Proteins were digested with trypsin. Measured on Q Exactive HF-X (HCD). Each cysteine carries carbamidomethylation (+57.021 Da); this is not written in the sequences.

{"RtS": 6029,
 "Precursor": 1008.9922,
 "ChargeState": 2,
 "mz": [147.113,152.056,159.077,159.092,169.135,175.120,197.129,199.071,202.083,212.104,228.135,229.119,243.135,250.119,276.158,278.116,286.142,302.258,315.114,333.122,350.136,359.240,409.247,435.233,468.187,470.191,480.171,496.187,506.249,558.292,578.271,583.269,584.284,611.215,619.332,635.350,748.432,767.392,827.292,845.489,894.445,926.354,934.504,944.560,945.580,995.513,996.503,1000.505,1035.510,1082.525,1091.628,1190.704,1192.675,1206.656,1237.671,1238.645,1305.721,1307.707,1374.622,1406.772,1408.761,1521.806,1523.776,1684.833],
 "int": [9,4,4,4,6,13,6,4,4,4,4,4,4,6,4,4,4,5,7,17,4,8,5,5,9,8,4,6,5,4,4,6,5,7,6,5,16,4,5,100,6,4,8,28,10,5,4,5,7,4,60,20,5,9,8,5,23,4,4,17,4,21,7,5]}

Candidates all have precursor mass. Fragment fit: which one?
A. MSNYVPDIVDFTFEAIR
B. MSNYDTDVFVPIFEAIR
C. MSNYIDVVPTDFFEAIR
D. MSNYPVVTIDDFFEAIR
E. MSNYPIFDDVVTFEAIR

Option B. Matched b and y ions by option: 7 for A, 16 for B, 7 for C, 7 for D and 7 for E.

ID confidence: 99%
Identified fragments: int(VP-CO) = 169.135 | y1 = 175.120 | int(VP) = 197.129 | int(SN) = 202.083 | int(NY-CO) = 250.119 | int(NY) = 278.116 | b3-H2O = 315.114 | b3 = 333.122 | y3 = 359.240 | int(SNYD) = 480.171 | b4 = 496.187 | int(PIFEA) = 558.292 | b5 = 611.215 | y5 = 635.350 | y6 = 748.432 | b7 = 827.292 | y7 = 845.489 | b8 = 926.354 | y8 = 944.560 | y9 = 1091.628 | y10 = 1190.704 | y11 = 1305.721 | y12 = 1406.772 | y13 = 1521.806